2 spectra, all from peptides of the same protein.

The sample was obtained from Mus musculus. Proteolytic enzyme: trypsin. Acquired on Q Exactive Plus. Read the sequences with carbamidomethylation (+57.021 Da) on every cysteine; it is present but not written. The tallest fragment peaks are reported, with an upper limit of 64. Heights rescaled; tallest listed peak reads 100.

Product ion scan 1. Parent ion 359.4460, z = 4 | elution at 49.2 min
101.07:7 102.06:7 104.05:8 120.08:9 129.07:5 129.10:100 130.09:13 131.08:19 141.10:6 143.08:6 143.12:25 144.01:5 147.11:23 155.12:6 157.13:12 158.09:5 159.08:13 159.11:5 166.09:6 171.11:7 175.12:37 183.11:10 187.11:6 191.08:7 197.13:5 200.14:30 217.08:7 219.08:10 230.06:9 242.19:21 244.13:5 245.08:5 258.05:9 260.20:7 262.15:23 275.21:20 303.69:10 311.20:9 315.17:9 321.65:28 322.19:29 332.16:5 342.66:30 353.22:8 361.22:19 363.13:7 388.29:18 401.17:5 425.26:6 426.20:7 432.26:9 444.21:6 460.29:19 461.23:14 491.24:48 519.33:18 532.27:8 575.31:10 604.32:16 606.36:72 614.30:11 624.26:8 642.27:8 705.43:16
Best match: AKDEQSAVSMLKK (confidence 0.99)
Annotated peaks:
y1-H2O	129.10
y5	606.36
b2	200.14
y1	147.11
y2	275.21
y3	388.29
y4	519.33
y6	705.43
y1-NH3	130.09
y5^2	303.69
b2-NH3	183.11
y8^2	432.26
b3	315.17
y6^2	353.22
imm. M	104.05
b6-NH3	642.27
imm. E	102.06
imm. Q	101.07
b4-H2O	426.20
b4	444.21
SML internal	332.16

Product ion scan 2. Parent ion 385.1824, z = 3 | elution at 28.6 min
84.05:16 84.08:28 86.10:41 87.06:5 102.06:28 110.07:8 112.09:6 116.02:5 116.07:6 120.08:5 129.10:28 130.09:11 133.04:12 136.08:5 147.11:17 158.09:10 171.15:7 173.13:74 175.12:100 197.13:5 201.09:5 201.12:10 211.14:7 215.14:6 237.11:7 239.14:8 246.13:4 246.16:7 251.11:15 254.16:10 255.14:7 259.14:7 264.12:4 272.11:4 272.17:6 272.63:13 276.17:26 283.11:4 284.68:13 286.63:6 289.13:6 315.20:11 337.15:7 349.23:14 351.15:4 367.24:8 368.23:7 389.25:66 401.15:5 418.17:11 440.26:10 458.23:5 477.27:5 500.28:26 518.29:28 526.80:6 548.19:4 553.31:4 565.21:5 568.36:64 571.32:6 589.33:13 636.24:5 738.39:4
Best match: CKEM[Oxidation]AELTR (confidence 0.99)
Annotated peaks:
y1	175.12
y3	389.25
imm. L/I	86.10
imm. E	102.06
y4	518.29
imm. K-NH3	84.08
y2	276.17
y4-H2O	500.28
imm. E-H2O	84.05
y5	589.33
a1	133.04
b3	418.17
y1-NH3	158.09
y2-NH3	259.14
imm. R-NH3	112.09
y5-H2O	571.32
b2	289.13
LT internal	215.14
b3-NH3	401.15
b5	636.24
LT-H2O internal	197.13
b4	565.21
AE internal	201.09
b2-NH3	272.11
y6^3	246.13
b4^2	283.11
b4-NH3	548.19

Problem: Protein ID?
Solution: Spectrin beta chain, non-erythrocytic 1 (Sptbn1, Q62261).